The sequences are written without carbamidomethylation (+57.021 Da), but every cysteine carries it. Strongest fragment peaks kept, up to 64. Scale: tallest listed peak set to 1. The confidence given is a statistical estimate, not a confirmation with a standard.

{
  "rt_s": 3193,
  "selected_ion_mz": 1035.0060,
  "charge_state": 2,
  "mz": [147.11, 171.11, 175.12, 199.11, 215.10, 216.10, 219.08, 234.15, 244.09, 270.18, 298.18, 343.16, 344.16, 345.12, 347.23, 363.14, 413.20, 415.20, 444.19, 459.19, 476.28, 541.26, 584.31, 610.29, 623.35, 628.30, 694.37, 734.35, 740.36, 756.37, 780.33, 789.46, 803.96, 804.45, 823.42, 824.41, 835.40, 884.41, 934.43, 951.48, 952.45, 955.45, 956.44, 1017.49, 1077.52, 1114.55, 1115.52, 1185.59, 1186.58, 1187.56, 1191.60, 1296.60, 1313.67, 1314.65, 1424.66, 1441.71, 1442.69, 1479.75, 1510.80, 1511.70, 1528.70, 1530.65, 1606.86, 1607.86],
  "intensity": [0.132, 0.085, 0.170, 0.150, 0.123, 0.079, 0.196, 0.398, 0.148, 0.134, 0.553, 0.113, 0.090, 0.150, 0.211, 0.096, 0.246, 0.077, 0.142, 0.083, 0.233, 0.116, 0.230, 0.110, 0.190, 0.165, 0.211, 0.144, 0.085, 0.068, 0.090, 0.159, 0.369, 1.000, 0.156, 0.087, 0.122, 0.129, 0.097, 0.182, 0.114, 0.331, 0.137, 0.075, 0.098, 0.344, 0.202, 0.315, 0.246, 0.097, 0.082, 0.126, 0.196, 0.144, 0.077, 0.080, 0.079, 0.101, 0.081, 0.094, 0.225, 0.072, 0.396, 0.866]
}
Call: (+27.99)-GIVDQSQQAYQEAFEISK
ID confidence: fairly confident, 90%
Molecular formula: C90H137N23O33 | Calculated mass: 2067.9749 Da | Error: +10.9 ppm | Intensity explained: 47% | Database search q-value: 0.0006 | Protein: 14-3-3 protein zeta/delta (YWHAZ, P63104) | Protein positions: 140-157 | Organism: Homo sapiens | Observed mass: 2067.997 Da
Ions assigned:
- y_1, 147.11
- y_2, 234.15
- y_3, 347.23
- y_4, 476.28
- y_5, 623.35
- y_6, 694.37
- y_7, 823.42
- y_8, 951.48
- y_9, 1114.55
- y_10, 1185.59
- y_12, 1441.71
- y_13, 1528.70
- b_2, 199.11
- b_3, 298.18
- b_4, 413.20
- b_5, 541.26
- b_6, 628.30
- b_8, 884.41
- b_9, 955.45
- y_11-NH3, 1296.60
- y_12-NH3, 1424.66
- y_13-NH3, 1511.70
- b_6-H2O, 610.29
- a_2, 171.11
- a_3, 270.18
- int. VD, 215.10
- int. QS, 216.10
- int. DQ, 244.09
- int. VDQ, 343.16
- int. SQQA, 415.20

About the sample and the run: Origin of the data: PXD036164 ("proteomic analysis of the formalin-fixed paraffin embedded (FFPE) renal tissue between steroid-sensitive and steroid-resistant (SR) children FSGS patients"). This sample is of Homo sapiens origin. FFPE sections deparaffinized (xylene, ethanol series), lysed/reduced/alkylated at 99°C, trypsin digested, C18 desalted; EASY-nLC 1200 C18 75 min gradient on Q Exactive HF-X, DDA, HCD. Sample conditions: material: kidney biopsy, formalin-fixed paraffin-embedded; clinical group: focal segmental glomerulosclerosis (children). Protein digestion was performed with trypsin. The data were collected using HCD fragmentation.